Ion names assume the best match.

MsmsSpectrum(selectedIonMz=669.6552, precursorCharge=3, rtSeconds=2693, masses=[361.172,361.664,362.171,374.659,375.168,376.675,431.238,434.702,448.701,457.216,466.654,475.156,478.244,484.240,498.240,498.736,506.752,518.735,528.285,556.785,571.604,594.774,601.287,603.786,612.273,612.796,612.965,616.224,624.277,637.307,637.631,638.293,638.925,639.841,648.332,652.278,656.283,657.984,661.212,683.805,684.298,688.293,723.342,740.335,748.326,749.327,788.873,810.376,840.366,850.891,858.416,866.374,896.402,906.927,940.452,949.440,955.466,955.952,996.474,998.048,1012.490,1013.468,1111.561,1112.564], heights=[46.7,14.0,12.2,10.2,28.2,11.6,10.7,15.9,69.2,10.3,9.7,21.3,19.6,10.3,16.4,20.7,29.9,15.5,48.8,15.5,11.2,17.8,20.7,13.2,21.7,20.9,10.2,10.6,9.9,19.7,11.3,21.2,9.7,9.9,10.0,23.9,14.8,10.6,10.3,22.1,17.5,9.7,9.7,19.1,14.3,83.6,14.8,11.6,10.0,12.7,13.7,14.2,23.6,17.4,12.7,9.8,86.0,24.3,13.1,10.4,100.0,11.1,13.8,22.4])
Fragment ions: 1012.490 (y9), 955.466 (y8), 749.327 (b7), 448.701 (b8²⁺), 528.285 (y4), 506.752 (y9²⁺), 375.168 (b7²⁺), 652.278 (int(PISC[Carbamidomethyl]GH)), 896.402 (b8), 683.805 (b13²⁺), 612.273 (b6), 637.307 (y17³⁺), 478.244 (y8²⁺), 740.335 (b14²⁺), 594.774 (b12-H2O²⁺), 906.927 (y16²⁺), 498.240 (b9²⁺), 788.873 (b15²⁺), 1111.561 (y10), 858.416 (y7), 603.786 (b12²⁺), 431.238 (y3)
Top hit: PPISC[Carbamidomethyl]GHFVGPGC[Carbamidomethyl]LPHFK
ID confidence: 99%
Bond coverage: 12 of 17 | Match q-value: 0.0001 | Precursor neutral mass: 2005.944 Da | Peptide ends: one end was not made by the enzyme | Order not shown by the fragments: I3-G6, H16-K18

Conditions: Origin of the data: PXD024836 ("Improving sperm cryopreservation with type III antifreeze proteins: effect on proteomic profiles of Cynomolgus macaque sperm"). Digestion was done with trypsin. The instrument was timsTOF Pro.